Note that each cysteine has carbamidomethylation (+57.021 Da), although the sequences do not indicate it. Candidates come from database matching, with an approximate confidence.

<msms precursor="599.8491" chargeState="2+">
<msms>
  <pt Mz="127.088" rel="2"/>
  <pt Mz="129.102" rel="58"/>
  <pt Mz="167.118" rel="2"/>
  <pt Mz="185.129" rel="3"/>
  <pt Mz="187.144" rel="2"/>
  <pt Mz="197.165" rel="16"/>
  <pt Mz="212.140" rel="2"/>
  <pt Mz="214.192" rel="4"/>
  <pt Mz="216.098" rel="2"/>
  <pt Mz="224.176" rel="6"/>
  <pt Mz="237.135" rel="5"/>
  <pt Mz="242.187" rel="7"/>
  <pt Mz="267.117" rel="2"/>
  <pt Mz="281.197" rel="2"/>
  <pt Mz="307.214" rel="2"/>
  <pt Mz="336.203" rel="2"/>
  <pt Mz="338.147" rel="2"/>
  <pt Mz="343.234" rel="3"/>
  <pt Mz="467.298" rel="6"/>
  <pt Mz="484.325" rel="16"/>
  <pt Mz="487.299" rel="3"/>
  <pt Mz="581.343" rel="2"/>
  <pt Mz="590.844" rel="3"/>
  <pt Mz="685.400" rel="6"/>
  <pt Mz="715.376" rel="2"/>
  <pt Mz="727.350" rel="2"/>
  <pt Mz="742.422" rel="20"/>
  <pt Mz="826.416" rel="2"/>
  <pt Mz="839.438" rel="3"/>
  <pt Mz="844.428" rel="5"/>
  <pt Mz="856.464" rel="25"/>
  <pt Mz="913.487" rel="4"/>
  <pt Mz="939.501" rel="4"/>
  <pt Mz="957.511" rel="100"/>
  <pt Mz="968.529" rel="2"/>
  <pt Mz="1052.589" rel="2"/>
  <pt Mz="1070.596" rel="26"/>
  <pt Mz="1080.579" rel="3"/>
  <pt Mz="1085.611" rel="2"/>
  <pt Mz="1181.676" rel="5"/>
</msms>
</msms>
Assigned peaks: 214.192 a2 | 216.098 int. TN | 224.176 b2-H2O | 242.187 b2 | 343.234 b3 | 467.298 y4-NH3 | 484.325 y4 | 581.343 y5-NH3 | 590.844 p-H2O++ | 685.400 y6 | 715.376 b7 | 742.422 y7 | 839.438 y8-NH3 | 856.464 y8 | 939.501 y9-H2O | 957.511 y9 | 968.529 b9 | 1052.589 y10-H2O | 1070.596 y10
Proposed peptides:
1. KITNGSNPRVL, 0.99
Molecular formula: C51H91N17O16 | Monoisotopic mass: 1197.6830 Da | Precursor error: +0.6 ppm | Share of listed intensity explained: 65% | Bonds covered: 7 of 10 | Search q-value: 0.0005 | From protein: Pre-rRNA-processing protein pro-1 (pro-1, Q22006) | Position in protein: 196-206

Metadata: Organism: Caenorhabditis elegans. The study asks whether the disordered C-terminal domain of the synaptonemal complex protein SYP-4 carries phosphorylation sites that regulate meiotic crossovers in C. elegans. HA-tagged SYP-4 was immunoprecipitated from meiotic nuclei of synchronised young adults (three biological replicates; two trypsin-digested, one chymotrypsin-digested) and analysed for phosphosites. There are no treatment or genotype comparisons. Conditions of this sample: strain: syp-4::ha(ie29); gfp::cosa-1(meIs8); genotype: HA-tagged SYP-4, GFP-tagged COSA-1; material: meiotic nuclei from germline; time: young adult (48 hours after L1); medium: peptone-enriched nematode growth medium with E. coli OP50; treatment: bait: anti-HA antibody (SYP-4::HA); extract: anti-HA immunoprecipitation, in-gel digestion. The proteins were cleaved with chymotrypsin.